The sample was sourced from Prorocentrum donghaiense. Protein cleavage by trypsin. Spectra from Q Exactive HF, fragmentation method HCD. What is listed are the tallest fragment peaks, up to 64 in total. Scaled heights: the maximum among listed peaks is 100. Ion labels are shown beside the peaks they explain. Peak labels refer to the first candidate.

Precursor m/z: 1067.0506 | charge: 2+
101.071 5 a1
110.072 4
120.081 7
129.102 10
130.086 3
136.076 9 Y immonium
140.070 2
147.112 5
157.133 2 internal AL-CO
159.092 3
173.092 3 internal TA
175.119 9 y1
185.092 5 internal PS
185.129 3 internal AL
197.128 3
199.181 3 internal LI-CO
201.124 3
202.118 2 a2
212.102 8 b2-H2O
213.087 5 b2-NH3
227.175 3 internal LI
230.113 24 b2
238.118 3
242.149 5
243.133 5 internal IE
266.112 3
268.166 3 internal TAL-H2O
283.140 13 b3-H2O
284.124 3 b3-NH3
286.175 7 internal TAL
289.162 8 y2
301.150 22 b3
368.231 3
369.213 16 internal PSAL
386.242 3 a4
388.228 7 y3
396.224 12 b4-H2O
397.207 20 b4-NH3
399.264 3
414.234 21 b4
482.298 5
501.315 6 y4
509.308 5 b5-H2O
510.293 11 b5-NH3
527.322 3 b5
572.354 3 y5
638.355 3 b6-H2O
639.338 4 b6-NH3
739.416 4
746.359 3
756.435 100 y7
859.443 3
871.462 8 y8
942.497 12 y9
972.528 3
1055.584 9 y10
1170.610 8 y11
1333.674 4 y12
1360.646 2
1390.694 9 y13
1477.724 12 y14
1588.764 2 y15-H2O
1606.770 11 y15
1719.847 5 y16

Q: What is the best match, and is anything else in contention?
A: QTALIESGYDIADPSALVNR [confident]

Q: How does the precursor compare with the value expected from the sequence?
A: A theoretical m/z of 1067.0448 puts the error at +5.5 ppm.

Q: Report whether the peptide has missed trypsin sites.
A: Missed cleavages: none.

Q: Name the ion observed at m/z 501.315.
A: m/z 501.315 = y4; the last 4 residues (LVNR), charge 1+.

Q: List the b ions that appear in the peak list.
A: b2, b3, b4 and b5.